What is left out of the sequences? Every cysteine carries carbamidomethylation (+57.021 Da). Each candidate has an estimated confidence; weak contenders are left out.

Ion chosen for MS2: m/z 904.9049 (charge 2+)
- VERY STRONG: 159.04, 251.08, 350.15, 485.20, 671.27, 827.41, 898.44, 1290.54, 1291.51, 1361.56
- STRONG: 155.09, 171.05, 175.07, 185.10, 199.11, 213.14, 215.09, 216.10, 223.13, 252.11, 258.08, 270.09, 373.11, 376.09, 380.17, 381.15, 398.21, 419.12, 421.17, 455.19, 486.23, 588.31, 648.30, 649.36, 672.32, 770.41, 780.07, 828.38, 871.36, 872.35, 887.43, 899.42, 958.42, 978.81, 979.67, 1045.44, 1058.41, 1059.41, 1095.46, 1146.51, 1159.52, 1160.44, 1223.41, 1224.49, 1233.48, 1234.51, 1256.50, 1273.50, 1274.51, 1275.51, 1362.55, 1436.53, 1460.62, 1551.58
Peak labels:
* 155.09 = y1+
* 270.09 = y2+
* 398.21 = y3+
* 485.20 = y4+
* 671.27 = y5+
* 770.41 = y6+
* 827.41 = y7+
* 898.44 = y8+
* 1058.41 = y9+
* 1159.52 = y10+
* 1273.50 = y11+
* 1436.53 = y12+
* 1551.58 = y13+
* 258.08 = b3+
* 373.11 = b4+
* 380.17 = y3-H2O+
* 1256.50 = y11-NH3+
* 486.23 = y4+ 13C
* 672.32 = y5+ 13C
* 828.38 = y7+ 13C
* 899.42 = y8+ 13C
* 1059.41 = y9+ 13C
* 1160.44 = y10+ 13C
* 1274.51 = y11+ 13C
Leading candidate: SAVDYNTCAGVWSQDK[+8.0142] [very high, 99%]
Chemical formula: C70[13C]6H113N19[15N]2O28S; Theoretical neutral mass: 1807.7927 Da; Bond coverage: 13 of 15; From protein: YTH domain-containing family protein 2 (YTHDF2, Q9Y5A9); Location: 475-490; Taxon: Homo sapiens; Measured neutral mass: 1807.795 Da

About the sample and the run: Organism: Homo sapiens. Measured on Orbitrap Fusion. Fragment tolerance: 0.5 m/z.